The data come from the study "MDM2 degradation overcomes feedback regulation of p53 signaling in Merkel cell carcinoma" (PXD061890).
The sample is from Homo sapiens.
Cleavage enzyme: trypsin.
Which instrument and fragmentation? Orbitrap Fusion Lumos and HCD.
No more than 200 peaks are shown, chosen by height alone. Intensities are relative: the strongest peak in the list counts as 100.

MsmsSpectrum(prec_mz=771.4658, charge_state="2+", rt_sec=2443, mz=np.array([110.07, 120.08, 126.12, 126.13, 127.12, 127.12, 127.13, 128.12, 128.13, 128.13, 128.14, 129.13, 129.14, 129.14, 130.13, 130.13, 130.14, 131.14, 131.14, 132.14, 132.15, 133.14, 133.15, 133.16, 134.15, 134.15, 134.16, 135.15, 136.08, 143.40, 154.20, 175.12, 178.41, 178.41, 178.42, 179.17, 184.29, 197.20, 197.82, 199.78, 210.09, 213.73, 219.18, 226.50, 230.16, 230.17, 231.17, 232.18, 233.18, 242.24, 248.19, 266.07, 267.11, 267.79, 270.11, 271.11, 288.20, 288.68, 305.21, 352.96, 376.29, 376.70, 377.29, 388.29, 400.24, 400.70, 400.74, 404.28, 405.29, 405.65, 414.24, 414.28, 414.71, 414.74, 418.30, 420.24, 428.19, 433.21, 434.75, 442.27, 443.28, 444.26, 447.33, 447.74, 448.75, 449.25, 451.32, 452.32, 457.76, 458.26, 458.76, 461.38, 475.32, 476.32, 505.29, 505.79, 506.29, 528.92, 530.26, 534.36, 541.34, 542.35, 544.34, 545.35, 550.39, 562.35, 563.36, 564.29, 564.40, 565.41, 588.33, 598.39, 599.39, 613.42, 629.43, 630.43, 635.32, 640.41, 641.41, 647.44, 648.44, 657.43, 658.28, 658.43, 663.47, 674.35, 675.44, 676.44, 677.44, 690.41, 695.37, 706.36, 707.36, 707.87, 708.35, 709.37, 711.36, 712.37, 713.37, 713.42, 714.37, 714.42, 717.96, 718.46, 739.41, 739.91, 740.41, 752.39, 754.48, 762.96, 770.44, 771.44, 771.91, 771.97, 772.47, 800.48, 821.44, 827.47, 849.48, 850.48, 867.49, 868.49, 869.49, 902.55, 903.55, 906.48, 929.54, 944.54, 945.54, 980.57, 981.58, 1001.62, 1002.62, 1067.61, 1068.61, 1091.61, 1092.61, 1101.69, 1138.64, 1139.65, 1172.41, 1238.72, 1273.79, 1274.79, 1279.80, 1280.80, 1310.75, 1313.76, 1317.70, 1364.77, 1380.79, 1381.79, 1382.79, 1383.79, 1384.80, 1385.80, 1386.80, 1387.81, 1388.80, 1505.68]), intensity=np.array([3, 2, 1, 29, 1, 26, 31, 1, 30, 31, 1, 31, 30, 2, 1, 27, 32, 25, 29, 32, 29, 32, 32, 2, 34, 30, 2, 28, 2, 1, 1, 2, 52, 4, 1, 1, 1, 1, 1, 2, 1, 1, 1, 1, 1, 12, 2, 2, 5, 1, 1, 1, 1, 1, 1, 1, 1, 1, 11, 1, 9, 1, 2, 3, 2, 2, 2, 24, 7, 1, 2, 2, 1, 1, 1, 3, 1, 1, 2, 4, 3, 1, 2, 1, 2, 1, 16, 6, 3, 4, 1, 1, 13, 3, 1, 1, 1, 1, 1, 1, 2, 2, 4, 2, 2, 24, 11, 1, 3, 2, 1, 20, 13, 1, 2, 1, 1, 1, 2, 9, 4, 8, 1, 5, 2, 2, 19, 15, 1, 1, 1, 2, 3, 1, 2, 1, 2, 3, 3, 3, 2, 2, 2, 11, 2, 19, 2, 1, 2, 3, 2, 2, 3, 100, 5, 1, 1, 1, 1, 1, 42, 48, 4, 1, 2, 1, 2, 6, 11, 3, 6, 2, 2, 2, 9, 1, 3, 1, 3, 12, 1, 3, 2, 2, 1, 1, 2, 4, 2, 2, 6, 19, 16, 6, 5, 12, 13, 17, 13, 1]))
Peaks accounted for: 451.32 is y1, 598.39 is y2, 713.42 is y3, 867.49 is y5, 980.57 is y6, 1067.61 is y7, 1138.64 is y8, 404.28 is b1, 475.32 is b2, 562.35 is b3, 675.44 is b4, 944.54 is b7, 1091.61 is b8, 849.48 is y5-H2O, 544.34 is b3-H2O, 657.43 is b4-H2O, 754.48 is b5-H2O, 376.29 is a1, 447.33 is a2, 534.36 is a3, 647.44 is a4, 270.11 is PGD internal, 120.08 is immonium F, 305.21 is whole tag, 126.12 is tag reporter, 126.13 is tag reporter, 127.12 is tag reporter, 127.12 is tag reporter, 127.13 is tag reporter, 128.12 is tag reporter, 128.13 is tag reporter, 128.13 is tag reporter, 128.14 is tag reporter, 129.13 is tag reporter, 129.14 is tag reporter, 129.14 is tag reporter, 130.13 is tag reporter, 130.13 is tag reporter, 130.14 is tag reporter, 131.14 is tag reporter, 131.14 is tag reporter, 132.14 is tag reporter, 132.15 is tag reporter, 133.14 is tag reporter, 133.15 is tag reporter, 133.16 is tag reporter, 134.15 is tag reporter, 134.15 is tag reporter, 134.16 is tag reporter, 135.15 is tag reporter, 377.29 is a1 13C, 405.29 is b1 13C, 452.32 is y1 13C, 476.32 is b2 13C, 545.35 is b3-H2O 13C, 563.36 is b3 13C, 599.39 is y2 13C, 648.44 is a4 13C, 658.43 is b4-H2O 13C, 676.44 is b4 13C, 677.44 is b4 13C2, 714.42 is y3 13C
What it could be: {"(+304.21)-VASLPGDFK(+304.21)": "99%"}
PTMs: a TMTpro tag on the N-terminus and a TMTpro tag on K9 | Calculated mass: 1540.9110 Da | Error: +3.9 ppm | Share of listed intensity explained: 59% | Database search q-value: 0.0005 | Protein match: Retinoic acid-induced protein 1 (RAI1, Q7Z5J4) | Position in protein: 803-811 | Measured neutral mass: 1540.917 Da | Stretches of unproven order: P5-G6